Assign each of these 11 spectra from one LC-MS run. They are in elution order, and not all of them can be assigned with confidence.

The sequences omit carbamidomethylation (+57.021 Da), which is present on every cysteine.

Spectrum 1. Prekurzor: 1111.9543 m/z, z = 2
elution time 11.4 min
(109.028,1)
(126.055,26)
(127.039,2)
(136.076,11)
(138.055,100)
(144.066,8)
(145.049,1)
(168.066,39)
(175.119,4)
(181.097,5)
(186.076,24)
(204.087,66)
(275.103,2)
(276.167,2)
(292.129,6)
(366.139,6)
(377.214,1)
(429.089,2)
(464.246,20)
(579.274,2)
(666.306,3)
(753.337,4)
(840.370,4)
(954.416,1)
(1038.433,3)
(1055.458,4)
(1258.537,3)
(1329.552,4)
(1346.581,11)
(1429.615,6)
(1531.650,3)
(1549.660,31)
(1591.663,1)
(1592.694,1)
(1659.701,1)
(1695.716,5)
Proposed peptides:
1) YQTN[+876.3223]SSSDSTTR (0.90)
Explained intensity: 86%; Protein match: Mast cell protease-11 (Prss34, Q80UR4)
Matched peaks:
- 136.076: immonium Y
- 138.055: HexNAc fragment
- 144.066: HexNAc fragment
- 168.066: HexNAc-2H2O
- 175.119: y(1)
- 186.076: HexNAc-H2O
- 204.087: HexNAc
- 275.103: b(2)-NH3
- 276.167: y(2)
- 292.129: b(2)
- 366.139: HexHexNAc
- 377.214: y(3)
- 464.246: y(4)
- 579.274: y(5)
- 666.306: y(6)
- 753.337: y(7)
- 840.370: y(8)
- 954.416: y(9)
- 1038.433: y(10)-NH3
- 1055.458: y(10)
- 1346.581: Y0
- 1549.660: Y1
- 1695.716: Y1+Fuc

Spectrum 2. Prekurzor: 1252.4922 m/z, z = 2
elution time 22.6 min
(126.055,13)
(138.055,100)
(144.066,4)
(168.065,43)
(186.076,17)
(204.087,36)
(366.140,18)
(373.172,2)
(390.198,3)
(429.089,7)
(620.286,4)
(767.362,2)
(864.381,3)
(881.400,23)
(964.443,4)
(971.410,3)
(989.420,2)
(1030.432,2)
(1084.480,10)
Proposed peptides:
1) N[+1622.5816]FTENEK (0.90)
Explained intensity: 89%; Protein match: Gamma-glutamyl hydrolase (Ggh, Q9Z0L8)
Matched peaks:
- 138.055: HexNAc fragment
- 144.066: HexNAc fragment
- 168.065: HexNAc-2H2O
- 186.076: HexNAc-H2O
- 204.087: HexNAc
- 366.140: HexHexNAc
- 373.172: y(3)-NH3
- 390.198: y(3)
- 620.286: y(5)
- 767.362: y(6)
- 881.400: Y0
- 1084.480: Y1

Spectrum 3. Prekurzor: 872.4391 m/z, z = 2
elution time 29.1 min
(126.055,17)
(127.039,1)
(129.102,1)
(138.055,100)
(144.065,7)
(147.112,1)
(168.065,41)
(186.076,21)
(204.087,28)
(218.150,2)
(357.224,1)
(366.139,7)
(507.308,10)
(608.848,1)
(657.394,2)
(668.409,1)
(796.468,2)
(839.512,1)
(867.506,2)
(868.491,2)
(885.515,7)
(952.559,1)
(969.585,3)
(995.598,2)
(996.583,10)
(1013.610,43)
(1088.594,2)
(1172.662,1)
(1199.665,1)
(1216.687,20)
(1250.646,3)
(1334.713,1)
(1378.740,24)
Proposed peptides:
1) RVTPTLQAK with O-linked sugar of composition HexNAc2Hex2 (+730.264 Da); the site is not settled (0.90)
Matched peaks:
- 129.102: y(1)-H2O
- 138.055: HexNAc fragment
- 144.065: HexNAc fragment
- 147.112: y(1)
- 168.065: HexNAc-2H2O
- 186.076: HexNAc-H2O
- 204.087: HexNAc
- 218.150: y(2)
- 357.224: b(3)
- 366.139: HexHexNAc
- 507.308: Y0 2+
- 608.848: Y1 2+
- 657.394: y(6)
- 668.409: b(6)
- 796.468: b(7)
- 839.512: a(8)
- 867.506: b(8)
- 1013.610: Y0
- 1216.687: Y1

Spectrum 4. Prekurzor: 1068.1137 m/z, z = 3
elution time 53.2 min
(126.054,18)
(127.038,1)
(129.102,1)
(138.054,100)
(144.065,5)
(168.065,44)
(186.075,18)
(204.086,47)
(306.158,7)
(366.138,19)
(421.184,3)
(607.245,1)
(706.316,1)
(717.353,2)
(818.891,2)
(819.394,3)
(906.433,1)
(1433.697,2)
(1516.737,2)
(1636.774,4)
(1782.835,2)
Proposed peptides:
1) KVDN[+1768.6395]ASLVADDMR (0.90)
Explained intensity: 92%; Protein match: Multimerin-1 (Mmrn1, B2RPV6)
Matched peaks:
- 138.054: HexNAc fragment
- 144.065: HexNAc fragment
- 168.065: HexNAc-2H2O
- 186.075: HexNAc-H2O
- 204.086: HexNAc
- 306.158: y(2)
- 366.138: HexHexNAc
- 421.184: y(3)
- 607.245: y(5)
- 706.316: y(6)
- 717.353: Y0 2+
- 818.891: Y1 2+
- 819.394: y(7)
- 906.433: y(8)
- 1433.697: Y0
- 1636.774: Y1
- 1782.835: Y1+Fuc

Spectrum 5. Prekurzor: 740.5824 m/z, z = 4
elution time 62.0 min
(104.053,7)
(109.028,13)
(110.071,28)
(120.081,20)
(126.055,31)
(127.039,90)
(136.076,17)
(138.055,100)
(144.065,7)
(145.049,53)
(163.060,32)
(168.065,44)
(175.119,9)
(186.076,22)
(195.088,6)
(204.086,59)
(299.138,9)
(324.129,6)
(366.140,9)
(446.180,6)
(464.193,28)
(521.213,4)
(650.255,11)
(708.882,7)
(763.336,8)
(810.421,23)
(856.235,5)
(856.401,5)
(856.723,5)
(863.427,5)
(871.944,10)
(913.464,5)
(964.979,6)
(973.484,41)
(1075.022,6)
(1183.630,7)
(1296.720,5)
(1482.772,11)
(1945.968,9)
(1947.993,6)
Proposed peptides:
1) YYHGELSYLN[+1216.4229]VTRK (0.90)
Explained intensity: 56%
Matched peaks:
- 110.071: immonium H
- 136.076: immonium Y
- 138.055: HexNAc fragment
- 144.065: HexNAc fragment
- 168.065: HexNAc-2H2O
- 186.076: HexNAc-H2O
- 195.088: internal HG
- 204.086: HexNAc
- 299.138: a(2)
- 324.129: internal HGE
- 366.140: HexHexNAc
- 446.180: b(3)-H2O
- 464.193: b(3)
- 521.213: b(4)
- 650.255: b(5)
- 708.882: y(12) 2+
- 763.336: b(6)
- 871.944: Y0 2+
- 973.484: Y1 2+
- 1075.022: Y2 2+
- 1945.968: Y1

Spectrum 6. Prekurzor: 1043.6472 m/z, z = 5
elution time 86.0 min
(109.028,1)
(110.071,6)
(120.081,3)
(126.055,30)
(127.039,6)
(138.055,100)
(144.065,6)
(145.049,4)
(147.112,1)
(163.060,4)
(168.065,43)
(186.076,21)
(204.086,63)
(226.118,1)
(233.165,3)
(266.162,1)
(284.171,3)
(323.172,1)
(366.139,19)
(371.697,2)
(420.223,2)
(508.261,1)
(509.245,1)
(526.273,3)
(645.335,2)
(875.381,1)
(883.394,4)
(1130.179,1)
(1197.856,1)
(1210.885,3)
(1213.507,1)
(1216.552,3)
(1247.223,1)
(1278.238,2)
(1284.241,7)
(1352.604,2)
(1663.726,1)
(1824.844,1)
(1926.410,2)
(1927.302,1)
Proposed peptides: not identified

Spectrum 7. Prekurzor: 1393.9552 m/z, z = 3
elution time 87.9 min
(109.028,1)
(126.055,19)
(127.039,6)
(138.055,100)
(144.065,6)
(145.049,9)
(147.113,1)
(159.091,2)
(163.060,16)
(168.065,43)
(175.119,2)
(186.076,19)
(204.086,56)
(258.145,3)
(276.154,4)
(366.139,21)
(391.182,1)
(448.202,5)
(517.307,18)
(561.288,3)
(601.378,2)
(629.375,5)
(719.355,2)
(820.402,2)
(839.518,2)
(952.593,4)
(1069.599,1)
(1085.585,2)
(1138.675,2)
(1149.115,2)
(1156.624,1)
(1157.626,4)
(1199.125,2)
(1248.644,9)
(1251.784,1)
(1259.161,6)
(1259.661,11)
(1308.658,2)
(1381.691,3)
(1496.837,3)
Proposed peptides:
1) RPYIVPILWLNETGTIGDEK carrying about 1865 Da of N-glycan of unsettled composition, taking the precursor as the M+1 isotope peak (0.90)
Matched peaks:
- 138.055: HexNAc fragment
- 144.065: HexNAc fragment
- 147.113: y(1)
- 159.091: immonium W
- 168.065: HexNAc-2H2O
- 186.076: HexNAc-H2O
- 204.086: HexNAc
- 258.145: y(2)-H2O
- 276.154: y(2)
- 366.139: HexHexNAc
- 391.182: y(3)
- 448.202: y(4)
- 561.288: y(5)
- 601.378: a(5)
- 629.375: b(5)
- 719.355: y(7)
- 820.402: y(8)
- 839.518: b(7)
- 952.593: b(8)
- 1138.675: b(9)
- 1157.626: Y0 2+
- 1259.161: Y1 2+
- 1259.661: Y1 2+ isotope

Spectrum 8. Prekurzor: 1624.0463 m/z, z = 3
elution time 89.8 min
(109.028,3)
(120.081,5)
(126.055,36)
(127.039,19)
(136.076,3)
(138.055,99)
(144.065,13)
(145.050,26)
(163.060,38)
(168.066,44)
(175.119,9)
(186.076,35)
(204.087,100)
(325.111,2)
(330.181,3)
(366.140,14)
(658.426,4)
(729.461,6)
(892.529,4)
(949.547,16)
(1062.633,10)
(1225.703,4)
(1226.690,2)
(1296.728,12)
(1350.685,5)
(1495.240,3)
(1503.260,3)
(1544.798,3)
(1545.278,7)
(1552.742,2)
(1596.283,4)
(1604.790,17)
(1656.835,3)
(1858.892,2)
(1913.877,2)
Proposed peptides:
1) VTFIN[+1864.6342]TTRVDSDMNDAYLGYASAVILR (0.90)
Explained intensity: 73%
Matched peaks:
- 120.081: immonium F
- 136.076: immonium Y
- 138.055: HexNAc fragment
- 144.065: HexNAc fragment
- 168.066: HexNAc-2H2O
- 175.119: y(1)
- 186.076: HexNAc-H2O
- 204.087: HexNAc
- 330.181: b(3)-H2O
- 366.140: HexHexNAc
- 658.426: y(6)
- 729.461: y(7)
- 892.529: y(8)
- 949.547: y(9)
- 1062.633: y(10)
- 1225.703: y(11)
- 1296.728: y(12)
- 1503.260: Y0 2+
- 1604.790: Y1 2+
- 1656.835: y(15)
- 1858.892: y(17)

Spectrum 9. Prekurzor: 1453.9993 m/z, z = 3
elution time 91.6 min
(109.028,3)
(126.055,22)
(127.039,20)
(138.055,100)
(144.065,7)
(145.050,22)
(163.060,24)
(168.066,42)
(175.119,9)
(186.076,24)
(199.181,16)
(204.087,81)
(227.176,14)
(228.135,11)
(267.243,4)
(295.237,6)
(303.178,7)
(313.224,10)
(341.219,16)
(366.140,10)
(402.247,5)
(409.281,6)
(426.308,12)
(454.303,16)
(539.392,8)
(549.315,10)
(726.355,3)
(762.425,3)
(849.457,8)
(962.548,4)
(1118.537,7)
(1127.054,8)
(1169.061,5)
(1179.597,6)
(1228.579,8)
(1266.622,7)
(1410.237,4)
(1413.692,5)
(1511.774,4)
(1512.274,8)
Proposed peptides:
1) LLLGGLPVSGTFHN[+1540.5285]FSGCISNVFVQR (0.90)
Explained intensity: 76%
Matched peaks:
- 138.055: HexNAc fragment
- 144.065: HexNAc fragment
- 168.066: HexNAc-2H2O
- 175.119: y(1)
- 186.076: HexNAc-H2O
- 199.181: a(2)
- 204.087: HexNAc
- 227.176: b(2)
- 228.135: internal VQ
- 303.178: y(2)
- 341.219: internal LLGG
- 366.140: HexHexNAc
- 402.247: y(3)
- 426.308: a(5)
- 454.303: b(5)
- 549.315: y(4)
- 762.425: y(6)
- 849.457: y(7)
- 962.548: y(8)
- 1118.537: y(20)-NH3 2+
- 1127.054: y(20) 2+
- 1179.597: y(10)
- 1266.622: y(11)
- 1410.237: Y0 2+
- 1413.692: y(12)
- 1511.774: Y1 2+
- 1512.274: Y1 2+ isotope

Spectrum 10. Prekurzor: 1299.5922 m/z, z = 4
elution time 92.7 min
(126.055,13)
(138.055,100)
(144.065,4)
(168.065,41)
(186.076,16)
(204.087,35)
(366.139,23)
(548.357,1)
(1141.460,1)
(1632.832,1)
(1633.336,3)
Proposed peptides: no reliable match

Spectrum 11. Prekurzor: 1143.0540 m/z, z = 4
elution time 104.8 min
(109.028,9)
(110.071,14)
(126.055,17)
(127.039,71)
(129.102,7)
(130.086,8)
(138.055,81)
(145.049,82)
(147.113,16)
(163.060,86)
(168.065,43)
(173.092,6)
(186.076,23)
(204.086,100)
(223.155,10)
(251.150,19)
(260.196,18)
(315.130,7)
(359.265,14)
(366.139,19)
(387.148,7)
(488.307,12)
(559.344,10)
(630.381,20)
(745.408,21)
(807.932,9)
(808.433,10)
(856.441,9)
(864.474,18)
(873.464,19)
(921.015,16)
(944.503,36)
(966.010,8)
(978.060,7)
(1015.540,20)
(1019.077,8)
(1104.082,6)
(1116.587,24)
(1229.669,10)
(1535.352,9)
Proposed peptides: no peptide assigned

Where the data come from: Sample source (organism): Mus musculus. Proteins were proteolysed with trypsin. For these measurements the instrument was LTQ Orbitrap Velos.